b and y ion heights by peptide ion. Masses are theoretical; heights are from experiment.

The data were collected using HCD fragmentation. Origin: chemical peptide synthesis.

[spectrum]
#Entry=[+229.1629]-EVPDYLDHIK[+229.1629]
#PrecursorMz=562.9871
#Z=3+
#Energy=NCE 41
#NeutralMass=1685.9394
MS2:
(1061.535, 23) = b_7
(946.508, 4) = b_6
(854.530, 3) = y_5
(833.424, 26) = b_5
(741.446, 14) = y_4
(670.361, 100) = b_4
(626.419, 22) = y_3
(615.340, 3) = y_8^2+
(599.801, 3) = b_8^2+
(555.334, 2) = b_3
(509.300, 3) = y_6^2+
(489.360, 69) = y_2
(458.281, 61) = b_2
(427.768, 1) = y_5^2+
(376.276, 90) = y_1
(371.226, 5) = y_4^2+
(359.213, 46) = b_1
(313.713, 17) = y_3^2+

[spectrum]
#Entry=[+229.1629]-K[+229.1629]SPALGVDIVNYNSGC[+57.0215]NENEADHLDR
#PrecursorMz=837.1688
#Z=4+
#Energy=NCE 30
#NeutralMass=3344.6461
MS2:
(1516.608, 12) = y_13
(1429.576, 14) = y_12
(1403.690, 4) = b_22^2+
(1372.555, 7) = y_11
(1212.524, 16) = y_10
(1098.481, 10) = y_9
(1067.572, 8) = b_16^2+
(1057.852, 6) = b_25^3+
(987.557, 7) = b_15^2+
(969.438, 25) = y_8
(959.046, 13) = b_14^2+
(954.382, 5) = y_16^2+
(915.530, 23) = b_13^2+
(897.361, 7) = y_15^2+
(858.508, 28) = b_12^2+
(855.396, 11) = y_7
(776.977, 98) = b_11^2+
(758.808, 13) = y_13^2+
(726.353, 16) = y_6
(719.955, 76) = b_10^2+
(715.292, 11) = y_12^2+
(686.781, 7) = y_11^2+
(670.421, 90) = b_9^2+
(655.316, 15) = y_5
(613.879, 100) = b_8^2+
(606.766, 6) = y_10^2+
(556.366, 14) = b_7^2+
(549.744, 2) = y_9^2+
(540.289, 22) = y_4
(506.831, 10) = b_6^2+
(485.223, 6) = y_8^2+
(478.321, 12) = b_5^2+
(403.230, 14) = y_3
(363.680, 4) = y_6^2+
(337.734, 3) = b_2^2+
(294.218, 3) = b_1^2+
(290.146, 12) = y_2
(270.648, 7) = y_4^2+
(175.119, 17) = y_1

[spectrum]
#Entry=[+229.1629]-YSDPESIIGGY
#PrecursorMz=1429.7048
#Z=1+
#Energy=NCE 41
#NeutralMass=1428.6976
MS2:
(908.420, 11) = b_6
(821.388, 17) = b_5
(692.345, 3) = b_4
(595.292, 100) = b_3
(480.266, 17) = b_2
(409.208, 2) = y_4
(393.234, 23) = b_1
(296.124, 8) = y_3
(239.103, 1) = y_2
(182.081, 1) = y_1

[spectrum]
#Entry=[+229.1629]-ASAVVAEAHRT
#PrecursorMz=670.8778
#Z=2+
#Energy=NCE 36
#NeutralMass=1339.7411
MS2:
(1065.589, 20) = b_9
(1040.548, 71) = y_10
(953.516, 31) = y_9
(928.530, 65) = b_8
(882.479, 29) = y_8
(857.493, 96) = b_7
(783.411, 49) = y_7
(728.450, 54) = b_6
(684.342, 34) = y_6
(657.413, 80) = b_5
(613.305, 12) = y_5
(611.349, 94) = b_10^2+
(558.345, 87) = b_4
(533.298, 25) = b_9^2+
(484.263, 92) = y_4
(459.276, 49) = b_3
(413.226, 16) = y_3
(388.239, 40) = b_2
(301.207, 100) = b_1
(276.167, 22) = y_2
(120.066, 16) = y_1

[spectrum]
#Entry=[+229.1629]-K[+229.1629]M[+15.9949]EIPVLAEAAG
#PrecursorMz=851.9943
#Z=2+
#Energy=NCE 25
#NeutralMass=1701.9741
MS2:
(1356.833, 2) = b_8
(1285.795, 2) = b_7
(1172.711, 3) = b_6
(976.590, 9) = b_4
(863.506, 2) = b_3
(814.478, 78) = b_11^2+
(778.960, 100) = b_10^2+
(743.441, 73) = b_9^2+
(727.398, 6) = y_8
(678.920, 30) = b_8^2+
(643.401, 26) = b_7^2+
(586.859, 12) = b_6^2+
(531.277, 2) = y_6
(418.193, 1) = y_5
(347.156, 1) = y_4
(218.114, 1) = y_3